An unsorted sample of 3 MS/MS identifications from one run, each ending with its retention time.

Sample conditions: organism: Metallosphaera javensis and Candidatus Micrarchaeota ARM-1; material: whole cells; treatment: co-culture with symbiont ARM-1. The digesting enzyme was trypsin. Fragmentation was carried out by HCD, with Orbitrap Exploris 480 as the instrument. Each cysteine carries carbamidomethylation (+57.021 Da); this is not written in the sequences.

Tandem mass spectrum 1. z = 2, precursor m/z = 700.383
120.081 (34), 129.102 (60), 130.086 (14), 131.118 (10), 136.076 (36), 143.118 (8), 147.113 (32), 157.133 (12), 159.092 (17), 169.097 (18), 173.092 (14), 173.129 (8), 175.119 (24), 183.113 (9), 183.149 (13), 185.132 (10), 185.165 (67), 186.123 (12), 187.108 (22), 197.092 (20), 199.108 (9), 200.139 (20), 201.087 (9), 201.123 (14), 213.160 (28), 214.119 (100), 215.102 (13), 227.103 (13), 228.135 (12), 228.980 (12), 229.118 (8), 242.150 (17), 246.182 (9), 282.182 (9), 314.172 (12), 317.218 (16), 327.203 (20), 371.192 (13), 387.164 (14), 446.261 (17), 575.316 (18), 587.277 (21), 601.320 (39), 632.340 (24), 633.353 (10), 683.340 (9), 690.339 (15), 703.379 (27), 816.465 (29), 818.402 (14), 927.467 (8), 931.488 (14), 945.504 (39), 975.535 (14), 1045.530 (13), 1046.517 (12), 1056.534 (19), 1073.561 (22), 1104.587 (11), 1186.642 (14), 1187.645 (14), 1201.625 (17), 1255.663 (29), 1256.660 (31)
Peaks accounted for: 147.113 is y1, 246.182 is y2, 317.218 is y3, 446.261 is y4, 632.340 is y5, 703.379 is y6, 816.465 is y7, 945.504 is y8, 1073.561 is y9, 1186.642 is y10, 214.119 is b2, 327.203 is b3, 129.102 is y1-H2O, 130.086 is y1-NH3, 1056.534 is y9-NH3, 197.092 is b2-NH3, 186.123 is a2, 314.172 is internal ELA, 371.192 is internal LQE, 387.164 is internal AWE, 159.092 is imm(W), 1187.645 is y10 13C
Candidates:
#1 VNLQELAWEAVK (prob. 0.99)
Retention time: 66.5 min

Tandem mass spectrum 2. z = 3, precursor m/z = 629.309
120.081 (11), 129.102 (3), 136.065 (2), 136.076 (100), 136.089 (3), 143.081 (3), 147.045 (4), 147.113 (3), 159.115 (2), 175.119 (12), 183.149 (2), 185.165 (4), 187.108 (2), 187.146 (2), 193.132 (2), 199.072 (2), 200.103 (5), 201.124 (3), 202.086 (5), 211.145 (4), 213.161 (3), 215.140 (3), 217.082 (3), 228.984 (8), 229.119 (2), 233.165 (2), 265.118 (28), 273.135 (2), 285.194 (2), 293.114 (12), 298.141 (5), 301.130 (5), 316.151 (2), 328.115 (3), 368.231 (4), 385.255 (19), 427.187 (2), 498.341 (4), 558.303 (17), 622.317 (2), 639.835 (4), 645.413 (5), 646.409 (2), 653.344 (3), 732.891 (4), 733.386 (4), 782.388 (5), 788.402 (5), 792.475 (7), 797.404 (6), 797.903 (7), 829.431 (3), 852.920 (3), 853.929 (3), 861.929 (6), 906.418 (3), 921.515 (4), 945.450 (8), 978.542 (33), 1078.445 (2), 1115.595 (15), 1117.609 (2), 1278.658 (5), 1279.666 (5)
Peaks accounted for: 175.119 is y1, 385.255 is y3, 193.132 is y3 2+, 498.341 is y4, 645.413 is y5, 792.475 is y6, 921.515 is y7, 978.542 is y8, 1115.595 is y9, 558.303 is y9 2+, 1278.658 is y10, 639.835 is y10 2+, 732.891 is y12 2+, 797.404 is y13 2+, 861.929 is y14 2+, 293.114 is b2, 136.089 is y2-NH3 2+, 368.231 is y3-NH3, 788.402 is y13-H2O 2+, 852.920 is y14-H2O 2+, 265.118 is a2, 159.115 is internal SV-CO, 183.149 is internal IP-CO, 187.108 is internal SV, 199.072 is internal Q(+0.98)S-H2O, 211.145 is internal IP, 217.082 is internal Q(+0.98)S, 273.135 is internal YH-CO, 298.141 is internal Q(+0.98)SV-H2O, 301.130 is internal YH, 316.151 is internal Q(+0.98)SV, 120.081 is imm(F), 136.076 is imm(Y), 733.386 is y12 2+ 13C, 797.903 is y13 2+ 13C, 1279.666 is y10 13C
Candidates:
#1 YEQ(+0.98)SVYHGEFFIPLR (prob. 0.95)
Retention time: 59.0 min

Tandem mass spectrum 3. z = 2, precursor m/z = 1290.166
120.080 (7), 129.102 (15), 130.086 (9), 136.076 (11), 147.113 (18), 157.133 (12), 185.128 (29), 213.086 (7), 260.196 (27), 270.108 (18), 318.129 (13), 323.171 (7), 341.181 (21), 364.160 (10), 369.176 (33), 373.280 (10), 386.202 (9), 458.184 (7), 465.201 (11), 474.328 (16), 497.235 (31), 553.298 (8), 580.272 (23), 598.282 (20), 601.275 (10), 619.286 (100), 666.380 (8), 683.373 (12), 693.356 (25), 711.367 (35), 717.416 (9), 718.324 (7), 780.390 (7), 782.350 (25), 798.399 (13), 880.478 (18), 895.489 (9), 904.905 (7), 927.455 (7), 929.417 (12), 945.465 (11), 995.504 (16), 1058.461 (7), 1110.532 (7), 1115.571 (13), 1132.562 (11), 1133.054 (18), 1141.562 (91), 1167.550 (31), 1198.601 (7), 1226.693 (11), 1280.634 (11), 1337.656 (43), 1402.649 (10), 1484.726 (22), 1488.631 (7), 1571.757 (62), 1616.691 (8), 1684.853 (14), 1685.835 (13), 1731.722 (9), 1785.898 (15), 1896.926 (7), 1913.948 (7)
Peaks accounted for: 147.113 is y1, 260.196 is y2, 373.280 is y3, 474.328 is y4, 717.416 is y6, 880.478 is y7, 995.504 is y8, 1110.532 is y9, 1167.550 is y10, 1280.634 is y11, 1337.656 is y12, 1484.726 is y13, 1571.757 is y14, 1684.853 is y15, 1785.898 is y16, 1913.948 is y17, 1141.562 is y21 2+, 185.128 is b2, 666.380 is b7, 895.489 is b9, 129.102 is y1-H2O, 130.086 is y1-NH3, 1896.926 is y17-NH3, 1132.562 is y21-H2O 2+, 1133.054 is y21-NH3 2+, 157.133 is a2, 213.086 is internal PN(+0.98), 270.108 is internal PN(+0.98)G, 369.176 is internal PN(+0.98)GV, 386.202 is internal GVQT, 497.235 is internal PN(+0.98)GVQ, 598.282 is internal PN(+0.98)GVQT, 120.080 is imm(F), 136.076 is imm(Y)
Candidates:
#1 IAIPN(+0.98)GVQTISFGLGDDYNETILK (prob. 0.95)
Retention time: 75.8 min